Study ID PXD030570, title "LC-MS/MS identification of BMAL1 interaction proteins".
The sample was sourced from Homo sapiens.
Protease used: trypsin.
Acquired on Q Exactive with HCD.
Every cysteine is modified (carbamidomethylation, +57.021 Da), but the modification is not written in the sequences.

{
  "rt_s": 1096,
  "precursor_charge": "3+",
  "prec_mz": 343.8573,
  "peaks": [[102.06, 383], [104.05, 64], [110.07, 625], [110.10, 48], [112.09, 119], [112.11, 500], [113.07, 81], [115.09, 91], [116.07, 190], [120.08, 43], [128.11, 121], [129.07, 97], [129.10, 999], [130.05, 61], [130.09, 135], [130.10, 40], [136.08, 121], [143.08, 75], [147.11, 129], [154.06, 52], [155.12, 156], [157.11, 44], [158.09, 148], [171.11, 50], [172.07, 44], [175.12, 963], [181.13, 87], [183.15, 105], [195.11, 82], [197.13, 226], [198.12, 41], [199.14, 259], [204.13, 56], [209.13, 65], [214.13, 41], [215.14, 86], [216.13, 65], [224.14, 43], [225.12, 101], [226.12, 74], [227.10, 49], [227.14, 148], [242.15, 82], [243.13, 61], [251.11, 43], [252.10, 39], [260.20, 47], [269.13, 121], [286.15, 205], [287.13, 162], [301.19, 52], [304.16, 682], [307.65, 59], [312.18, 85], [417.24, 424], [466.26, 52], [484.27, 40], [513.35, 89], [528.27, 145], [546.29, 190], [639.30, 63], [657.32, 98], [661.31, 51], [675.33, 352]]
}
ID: QLLEELER [0.50]; else QLIEELER [0.50]
The I/L forms fit the peaks equally well.
Measured neutral mass: 1028.550 Da
Annotated peaks, taking the likeliest candidate:
175.12  y1+ +R
304.16  y2+ +E
417.24  y3+ +L
209.13  y3++
546.29  y4+ +E
675.33  y5+ +E
242.15  b2+ +QL
484.27  b4+ +LE
157.11  y1-H2O+
158.09  y1-NH3+
286.15  y2-H2O+
287.13  y2-NH3+
528.27  y4-H2O+
657.32  y5-H2O+
224.14  b2-H2O+
225.12  b2-NH3+
466.26  b4-H2O+
102.06  imm. E
112.09  imm. R-NH3